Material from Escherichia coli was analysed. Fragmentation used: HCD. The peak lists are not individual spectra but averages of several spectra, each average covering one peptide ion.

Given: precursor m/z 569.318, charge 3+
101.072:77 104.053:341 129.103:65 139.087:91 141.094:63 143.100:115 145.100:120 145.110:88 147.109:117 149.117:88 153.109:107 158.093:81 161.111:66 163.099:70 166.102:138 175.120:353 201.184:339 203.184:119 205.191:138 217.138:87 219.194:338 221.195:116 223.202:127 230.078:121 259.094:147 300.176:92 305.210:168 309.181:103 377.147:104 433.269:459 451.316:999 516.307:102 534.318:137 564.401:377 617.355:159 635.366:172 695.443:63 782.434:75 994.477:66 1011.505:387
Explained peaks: 451.316: y1 | 564.401: y2 | 695.443: y3 | 433.269: b1 | 534.318: b2 | 635.366: b3 | 782.434: b4 | 1011.505: b6 | 516.307: b2-H2O | 617.355: b3-H2O | 994.477: b6-NH3 | 230.078: int(ND) | 377.147: int(FND) | 101.072: Imm-Q | 104.053: Imm-M | 305.210: whole tag
Sequence: [iTRAQ8plex]-QTTFNDMIK[iTRAQ8plex]
Est. probability: 0.99
Not ruled out: none
Mods: an iTRAQ 8-plex tag on the N-terminus and an iTRAQ 8-plex tag on K9 | Monoisotopic mass: 1704.9330 Da | Share of listed intensity explained: 55% | Protein match: Purine nucleoside phosphorylase DeoD-type (deoD, P0ABP8) | Location: 219-227 | Organism: Escherichia coli | Order not fixed by the main ion series: N5-D6